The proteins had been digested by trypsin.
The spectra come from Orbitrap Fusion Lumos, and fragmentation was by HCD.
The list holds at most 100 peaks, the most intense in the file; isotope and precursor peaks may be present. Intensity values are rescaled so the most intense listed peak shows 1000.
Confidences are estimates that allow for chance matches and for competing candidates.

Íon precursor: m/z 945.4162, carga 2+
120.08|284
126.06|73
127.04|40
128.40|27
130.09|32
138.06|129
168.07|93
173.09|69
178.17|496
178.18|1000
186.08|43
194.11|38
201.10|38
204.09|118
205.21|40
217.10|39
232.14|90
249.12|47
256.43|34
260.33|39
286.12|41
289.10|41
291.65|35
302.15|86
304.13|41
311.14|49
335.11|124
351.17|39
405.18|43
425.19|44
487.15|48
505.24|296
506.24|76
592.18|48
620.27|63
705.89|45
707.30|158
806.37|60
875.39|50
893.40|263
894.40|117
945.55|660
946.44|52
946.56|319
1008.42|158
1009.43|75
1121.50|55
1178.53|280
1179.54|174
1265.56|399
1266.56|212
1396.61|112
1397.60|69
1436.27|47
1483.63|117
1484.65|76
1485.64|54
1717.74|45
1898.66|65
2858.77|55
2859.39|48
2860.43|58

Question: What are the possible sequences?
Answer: ATFSSMSGLDSVSDSGEGR (confidence 99%)

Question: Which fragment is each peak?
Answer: imm F (120.08); b2 (173.09); y2 (232.14); internal-TF (249.12); b3-H2O (302.15); y5 (505.24); y5 13C (506.24); y6 (620.27); y7 (707.30); y8 (806.37); y9-H2O (875.39); y9 (893.40); y9 13C (894.40); y10 (1008.42); y11 (1121.50); y12 (1178.53); y12 13C (1179.54); y13 (1265.56); y13 13C (1266.56); y14 (1396.61); y14 13C (1397.60); y15 (1483.63); y17 (1717.74)

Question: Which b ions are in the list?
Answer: b2.

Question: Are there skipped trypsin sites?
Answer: None present.

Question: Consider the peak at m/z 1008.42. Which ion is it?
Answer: Peak at m/z 1008.42, assigned y10: the last 10 residues (DSVSDSGEGR), charge 1+.